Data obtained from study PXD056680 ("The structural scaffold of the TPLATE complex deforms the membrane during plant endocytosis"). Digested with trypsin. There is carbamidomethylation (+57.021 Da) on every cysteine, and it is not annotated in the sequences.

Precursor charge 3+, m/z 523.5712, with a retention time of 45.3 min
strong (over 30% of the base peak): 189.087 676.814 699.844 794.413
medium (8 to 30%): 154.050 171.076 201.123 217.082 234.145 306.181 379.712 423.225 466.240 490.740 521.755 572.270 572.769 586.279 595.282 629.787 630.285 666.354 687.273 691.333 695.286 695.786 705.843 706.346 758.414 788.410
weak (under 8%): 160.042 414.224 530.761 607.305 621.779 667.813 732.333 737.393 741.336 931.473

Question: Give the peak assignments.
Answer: {"676.814": "y11^2", "189.087": "a2", "794.413": "y7", "217.082": "b2", "466.240": "y8^2", "595.282": "y10^2", "521.755": "y9-18^2", "666.354": "y5", "586.279": "y10-18^2", "732.333": "y12-18^2", "530.761": "y9^2", "667.813": "y11-18^2", "737.393": "y6", "741.336": "y12^2", "931.473": "y8"}

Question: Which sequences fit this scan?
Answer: {"SEYEEHGASYIQR": "99%"}

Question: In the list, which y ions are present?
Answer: y5, y6, y7, y8, y9, y10, y11 and y12.